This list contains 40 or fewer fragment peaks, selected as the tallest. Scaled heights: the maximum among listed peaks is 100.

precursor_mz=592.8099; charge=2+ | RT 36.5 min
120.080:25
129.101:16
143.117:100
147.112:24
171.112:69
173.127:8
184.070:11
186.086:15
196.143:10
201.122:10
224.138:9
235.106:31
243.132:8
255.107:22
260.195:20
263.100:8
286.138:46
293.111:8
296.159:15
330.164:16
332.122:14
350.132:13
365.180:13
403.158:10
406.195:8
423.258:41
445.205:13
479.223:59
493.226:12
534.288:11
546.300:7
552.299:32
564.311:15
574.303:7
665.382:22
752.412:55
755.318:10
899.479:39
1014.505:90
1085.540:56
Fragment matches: {"y1 +K": 147.112, "y2 +L": 260.195, "y3 +Y": 423.258, "y4 +E": 552.299, "y5 +I": 665.382, "y6 +S": 752.412, "y7 +F": 899.479, "y8 +D": 1014.505, "y9 +A": 1085.540, "b2 +VA": 171.112, "b3 +D": 286.138, "y1-H2O": 129.101, "y4-H2O": 534.288, "a2": 143.117, "int. SI-CO": 173.127, "int. SI": 201.122, "int. FS": 235.106, "int. IE": 243.132, "int. DF": 263.100, "int. EY": 293.111, "int. SIE": 330.164, "int. DFS-H2O": 332.122, "int. DFS": 350.132, "int. IEY": 406.195, "int. SIEY": 493.226, "immonium F": 120.080}
Match: VADFSIEYLK
Conf.: secure
Close rivals: none close
Modifications: none; Elemental formula: C56H85N11O17; Calculated mass: 1183.6125 Da; Mass error: -6.1 ppm; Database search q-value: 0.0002; Protein: beta-N-acetylhexosaminidase (Fjoh_2118, A5FI29); Protein positions: 172-181; Observed mass: 1183.605 Da

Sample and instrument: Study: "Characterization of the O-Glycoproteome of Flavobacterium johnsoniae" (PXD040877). The biological material was derived from Flavobacterium johnsoniae UW101. Sample details: strain: UW101; material: soluble fraction; extract: SDS-PAGE gel bands, trypsin digest. The proteins were cleaved with trypsin. The instrument used was Orbitrap Fusion Lumos.